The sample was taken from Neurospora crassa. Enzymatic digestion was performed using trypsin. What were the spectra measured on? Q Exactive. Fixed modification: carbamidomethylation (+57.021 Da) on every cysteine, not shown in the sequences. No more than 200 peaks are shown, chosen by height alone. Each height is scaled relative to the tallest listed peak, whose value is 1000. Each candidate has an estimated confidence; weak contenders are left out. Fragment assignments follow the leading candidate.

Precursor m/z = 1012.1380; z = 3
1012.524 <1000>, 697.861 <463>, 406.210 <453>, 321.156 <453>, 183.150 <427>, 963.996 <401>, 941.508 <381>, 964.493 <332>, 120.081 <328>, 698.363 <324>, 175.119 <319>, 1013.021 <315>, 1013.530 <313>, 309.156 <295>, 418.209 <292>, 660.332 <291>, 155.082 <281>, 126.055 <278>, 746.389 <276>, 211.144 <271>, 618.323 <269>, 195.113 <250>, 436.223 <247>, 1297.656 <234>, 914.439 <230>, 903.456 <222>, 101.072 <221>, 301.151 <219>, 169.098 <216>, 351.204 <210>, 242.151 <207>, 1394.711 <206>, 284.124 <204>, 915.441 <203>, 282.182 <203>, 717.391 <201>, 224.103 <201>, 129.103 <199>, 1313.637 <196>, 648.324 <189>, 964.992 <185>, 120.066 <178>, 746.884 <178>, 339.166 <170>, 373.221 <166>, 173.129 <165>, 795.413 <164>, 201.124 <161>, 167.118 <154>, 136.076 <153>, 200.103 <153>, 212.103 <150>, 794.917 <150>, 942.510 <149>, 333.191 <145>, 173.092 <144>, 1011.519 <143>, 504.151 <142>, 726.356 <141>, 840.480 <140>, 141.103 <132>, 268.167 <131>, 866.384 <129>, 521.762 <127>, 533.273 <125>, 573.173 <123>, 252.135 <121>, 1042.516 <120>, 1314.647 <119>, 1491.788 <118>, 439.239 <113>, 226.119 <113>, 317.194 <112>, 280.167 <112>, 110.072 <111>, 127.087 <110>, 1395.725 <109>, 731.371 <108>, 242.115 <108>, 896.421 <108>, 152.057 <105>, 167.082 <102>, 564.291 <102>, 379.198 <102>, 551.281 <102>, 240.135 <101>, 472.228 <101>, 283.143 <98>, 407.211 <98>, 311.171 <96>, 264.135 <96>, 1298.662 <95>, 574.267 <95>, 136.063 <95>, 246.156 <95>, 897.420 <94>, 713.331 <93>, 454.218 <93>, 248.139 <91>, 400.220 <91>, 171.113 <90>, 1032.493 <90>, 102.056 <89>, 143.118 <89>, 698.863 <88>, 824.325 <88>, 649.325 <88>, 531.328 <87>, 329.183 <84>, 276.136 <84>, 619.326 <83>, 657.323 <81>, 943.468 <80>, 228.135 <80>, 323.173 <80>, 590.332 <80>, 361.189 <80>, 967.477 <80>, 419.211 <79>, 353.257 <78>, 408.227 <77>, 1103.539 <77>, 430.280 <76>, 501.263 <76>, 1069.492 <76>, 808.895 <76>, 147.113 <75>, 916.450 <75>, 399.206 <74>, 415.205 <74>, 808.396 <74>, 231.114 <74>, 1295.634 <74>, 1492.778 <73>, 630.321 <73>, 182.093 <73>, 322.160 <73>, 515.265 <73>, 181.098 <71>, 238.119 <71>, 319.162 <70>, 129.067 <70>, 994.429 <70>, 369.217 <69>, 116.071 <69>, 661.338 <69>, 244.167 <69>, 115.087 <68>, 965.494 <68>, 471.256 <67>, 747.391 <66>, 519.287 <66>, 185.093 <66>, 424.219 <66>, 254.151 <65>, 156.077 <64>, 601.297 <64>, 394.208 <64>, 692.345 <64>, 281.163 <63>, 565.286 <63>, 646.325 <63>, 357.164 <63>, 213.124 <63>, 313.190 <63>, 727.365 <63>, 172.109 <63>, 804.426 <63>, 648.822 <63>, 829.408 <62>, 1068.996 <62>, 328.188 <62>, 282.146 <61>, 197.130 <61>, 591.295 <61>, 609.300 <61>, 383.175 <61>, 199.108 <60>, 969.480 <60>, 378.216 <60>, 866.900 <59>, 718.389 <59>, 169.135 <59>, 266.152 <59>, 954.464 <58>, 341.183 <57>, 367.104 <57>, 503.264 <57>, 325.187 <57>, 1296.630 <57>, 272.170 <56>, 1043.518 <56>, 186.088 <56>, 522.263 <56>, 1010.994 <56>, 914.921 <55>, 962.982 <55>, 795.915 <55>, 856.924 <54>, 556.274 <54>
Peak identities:
mz,ion
101.07,immonium Q
102.06,immonium E
120.08,immonium F
175.12,y1
224.10,internal PSG-H2O
242.12,internal PSG
252.14,internal GPP
282.15,y5++
282.18,internal APL
333.19,y3
339.17,internal PPSG
379.20,internal PPPS
383.18,internal PPGM
399.21,internal GFPP
436.22,internal PPPSG
439.24,internal FPPP
471.26,y9++
533.27,internal PPPSGP
660.33,y6
661.34,y6 13C
697.86,y14++
698.36,y14++ 13C
698.86,y14++ 13C2
731.37,y7
746.39,y15++
746.88,y15++ 13C
747.39,y15++ 13C2
794.92,y16++
795.41,y16++ 13C
795.92,y16++ 13C2
941.51,y9
942.51,y9 13C
964.00,y20++
964.49,y20++ 13C
964.99,y20++ 13C2
965.49,y20++ 13C3
1297.66,y13
1298.66,y13 13C
1394.71,y14
1395.73,y14 13C
1491.79,y15
Top candidate: [-17.0265]-QGT[+79.9663]P[+15.9949]GSVTGFPPPSGPPPPGMAPLAPTEGTR, tentative; else [-17.0265]-QGT[+79.9663]PGSVTGFP[+15.9949]PPSGPPPPGMAPLAPTEGTR, speculative
Neutral mass: 3033.392 Da